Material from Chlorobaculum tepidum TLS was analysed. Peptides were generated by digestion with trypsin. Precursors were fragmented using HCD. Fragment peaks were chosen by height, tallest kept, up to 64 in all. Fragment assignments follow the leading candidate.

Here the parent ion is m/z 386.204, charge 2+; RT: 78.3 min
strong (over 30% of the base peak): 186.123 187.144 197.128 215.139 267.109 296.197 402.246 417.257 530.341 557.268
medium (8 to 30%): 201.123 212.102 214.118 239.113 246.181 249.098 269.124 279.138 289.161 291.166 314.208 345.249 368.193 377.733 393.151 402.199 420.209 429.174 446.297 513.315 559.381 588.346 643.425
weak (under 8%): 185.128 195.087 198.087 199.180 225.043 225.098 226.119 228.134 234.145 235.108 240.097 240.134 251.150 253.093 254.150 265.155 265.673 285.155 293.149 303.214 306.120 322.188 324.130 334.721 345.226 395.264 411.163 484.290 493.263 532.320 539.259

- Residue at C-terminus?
  Lysine [K].

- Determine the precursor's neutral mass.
  770.393 Da, the result of (m/z minus 1.00728) times 2.

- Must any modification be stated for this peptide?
  No reportable modification.

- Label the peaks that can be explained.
  234.145 = y2 +SK; 291.166 = y3 +G; 420.209 = y4 +E; 557.268 = y5 +H; 279.138 = y5++; 215.139 = b2 +TI; 402.199 = y4-H2O; 539.259 = y5-H2O; 197.128 = b2-H2O; 187.144 = a2; 306.120 = internal-HEG-H2O; 324.130 = internal-HEG; 411.163 = internal-HEGS

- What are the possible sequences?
  1) TIHEGSK	0.95

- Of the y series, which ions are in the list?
  y2, y3, y4 and y5.

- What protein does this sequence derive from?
  Outer membrane protein assembly factor BamA (CT0266, Q8KFQ6), residues 205 to 211.

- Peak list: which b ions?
  b2.

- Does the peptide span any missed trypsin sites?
  Count: 0.